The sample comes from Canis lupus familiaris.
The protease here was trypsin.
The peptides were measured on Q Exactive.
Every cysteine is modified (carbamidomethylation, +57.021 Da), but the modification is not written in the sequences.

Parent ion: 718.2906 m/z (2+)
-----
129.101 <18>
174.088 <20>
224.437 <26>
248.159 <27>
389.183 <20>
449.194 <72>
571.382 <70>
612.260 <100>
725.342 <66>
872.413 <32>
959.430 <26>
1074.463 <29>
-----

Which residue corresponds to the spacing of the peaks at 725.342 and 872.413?
Taking the difference yields 147.071, in agreement with phenylalanine (F), residue mass 147.068.

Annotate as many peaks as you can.
449.194 = y4, 612.260 = y5, 725.342 = y6, 872.413 = y7, 959.430 = y8, 1074.463 = y9, 174.088 = a2

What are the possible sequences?
NSCDSFIYGGCR
Conf.: 0.99

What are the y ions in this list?
y4, y5, y6, y7, y8 and y9.

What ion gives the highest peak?
The peak at m/z 612.260 belongs to y5, i.e. the last 5 residues (YGGCR), charge 1+.